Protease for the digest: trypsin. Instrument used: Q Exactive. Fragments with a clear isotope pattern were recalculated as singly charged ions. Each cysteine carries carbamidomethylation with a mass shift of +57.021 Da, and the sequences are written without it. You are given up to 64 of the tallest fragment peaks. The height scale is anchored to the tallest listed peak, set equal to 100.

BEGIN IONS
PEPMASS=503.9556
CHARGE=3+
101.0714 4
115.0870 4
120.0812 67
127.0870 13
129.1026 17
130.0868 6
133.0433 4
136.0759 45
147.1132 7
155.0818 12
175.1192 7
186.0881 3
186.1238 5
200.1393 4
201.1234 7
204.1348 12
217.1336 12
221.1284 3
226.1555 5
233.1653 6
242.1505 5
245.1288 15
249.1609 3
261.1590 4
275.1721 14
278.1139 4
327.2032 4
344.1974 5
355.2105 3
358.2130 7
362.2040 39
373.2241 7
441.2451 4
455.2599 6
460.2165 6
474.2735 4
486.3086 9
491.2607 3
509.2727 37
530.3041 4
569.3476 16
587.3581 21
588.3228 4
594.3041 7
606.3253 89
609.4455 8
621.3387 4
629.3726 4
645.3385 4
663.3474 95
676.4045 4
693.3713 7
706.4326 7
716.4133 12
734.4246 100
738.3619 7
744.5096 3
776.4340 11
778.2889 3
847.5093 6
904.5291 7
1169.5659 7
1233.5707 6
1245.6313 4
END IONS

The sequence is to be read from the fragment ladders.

The precursor's neutral mass is 1508.845 Da, given m/z 503.9556 and charge 3+.

y series | from C-terminus | start H2O + H+ (19.018):
y1 147.1132: +128.0954 = K
y2 204.1348: +57.0216 = G
y3 275.1721: +71.0373 = A
y4 362.2040: +87.0319 = S
y5 509.2727: +147.0687 = F
y6 606.3253: +97.0526 = P
y7 663.3474: +57.0221 = G
y8 776.4340: +113.0866 = L/I
Interval from the last y ion to the full peptide (MH+): 733.42 = a gap, not read here

b series, N-terminal residue first, counted from a proton (1.007):
b2 226.1555: +225.1482 = a gap consistent with K + P
b3 373.2241: +147.0686 = F
b4 486.3086: +113.0845 = L/I
b5 587.3581: +101.0495 = T
b6 734.4246: +147.0665 = F
b7 847.5093: +113.0847 = L/I
b8 904.5291: +57.0198 = G

Sequence with mass gaps: <gap 225.1482>FLTFLGPFSAGK. I and L are not distinguished.

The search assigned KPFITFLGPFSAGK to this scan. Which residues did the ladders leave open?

225.1482 Da is KP, whose residues add up to 225.148.
The peptide's calculated mass is 1508.839 Da.

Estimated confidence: near certain
Fragment assignments: y1 = 147.1132, y2 = 204.1348, y3 = 275.1721, y4 = 362.2040, y5 = 509.2727, y6 = 606.3253, y7 = 663.3474, y8 = 776.4340, b2 = 226.1555, b3 = 373.2241, b4 = 486.3086, b5 = 587.3581, b6 = 734.4246, b7 = 847.5093, b8 = 904.5291, y1-H2O = 129.1026, y1-NH3 = 130.0868, y2-H2O = 186.1238, y4-H2O = 344.1974, y5-H2O = 491.2607, y7-H2O = 645.3385, b3-H2O = 355.2105, b5-H2O = 569.3476, b6-H2O = 716.4133, a6 = 706.4326, int. GP-CO = 127.0870, int. GP = 155.0818, int. PF-CO = 217.1336, int. FI-CO = 233.1653, int. PF = 245.1288, int. FI = 261.1590, int. PFI = 358.2130, int. PFSAG = 460.2165, F immonium = 120.0812